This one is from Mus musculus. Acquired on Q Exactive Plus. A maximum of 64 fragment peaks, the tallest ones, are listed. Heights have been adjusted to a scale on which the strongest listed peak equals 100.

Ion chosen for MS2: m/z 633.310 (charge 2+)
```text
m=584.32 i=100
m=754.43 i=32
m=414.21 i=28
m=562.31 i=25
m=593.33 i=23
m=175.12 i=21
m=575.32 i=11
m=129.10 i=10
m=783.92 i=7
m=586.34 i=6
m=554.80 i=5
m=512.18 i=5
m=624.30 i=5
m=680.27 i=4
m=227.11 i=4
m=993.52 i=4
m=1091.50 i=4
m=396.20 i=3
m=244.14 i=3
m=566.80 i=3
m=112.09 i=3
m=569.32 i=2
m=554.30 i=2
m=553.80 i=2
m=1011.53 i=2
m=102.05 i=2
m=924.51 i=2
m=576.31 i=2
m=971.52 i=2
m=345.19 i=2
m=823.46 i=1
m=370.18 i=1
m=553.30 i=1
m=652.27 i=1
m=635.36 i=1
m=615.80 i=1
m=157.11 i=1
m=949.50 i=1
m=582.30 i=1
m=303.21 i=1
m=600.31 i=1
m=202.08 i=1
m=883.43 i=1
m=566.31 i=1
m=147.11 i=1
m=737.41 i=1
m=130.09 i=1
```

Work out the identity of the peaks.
{"112.09": "Imm-R-NH3", "157.11": "y1-H2O", "175.12": "y1", "227.11": "b2-NH3", "244.14": "b2", "303.21": "y2", "345.19": "b3", "414.21": "b4-H3PO4", "512.18": "b4", "569.32": "y4-NH3", "582.30": "b6-H3PO4", "584.32": "parent-H3PO4(2+)", "586.34": "y4", "624.30": "parent-H2O(2+)", "652.27": "a6", "680.27": "b6", "737.41": "y6-NH3", "754.43": "y6", "823.46": "y7-H3PO4", "924.51": "y8-H3PO4", "993.52": "b9-H3PO4", "1091.50": "b9"}

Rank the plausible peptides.
SRTS(ph)PAPWKR (0.99)